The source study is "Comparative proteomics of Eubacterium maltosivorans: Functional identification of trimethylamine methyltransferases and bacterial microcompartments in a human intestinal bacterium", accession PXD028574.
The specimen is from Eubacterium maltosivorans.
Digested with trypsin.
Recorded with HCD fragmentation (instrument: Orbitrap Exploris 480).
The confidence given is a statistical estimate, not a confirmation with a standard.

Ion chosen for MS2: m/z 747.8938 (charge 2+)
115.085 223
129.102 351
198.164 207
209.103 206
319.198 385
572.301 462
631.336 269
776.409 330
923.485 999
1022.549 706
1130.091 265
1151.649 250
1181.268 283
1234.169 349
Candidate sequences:
* DTQKVFSVEAATAK | 0.90
Elemental formula: C65H107N17O23
Calculated monoisotopic mass: 1493.7726 Da
Error: +0.3 ppm
Cleavages seen: 4 of 13
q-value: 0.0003
Organism: Eubacterium maltosivorans
Precursor neutral mass: 1493.773 Da
Interpreted peaks: y9 923.485, y10 1022.549, b5 572.301, y3 319.198, y1-H2O 129.102, y8 776.409, y12-NH3 2+ 631.336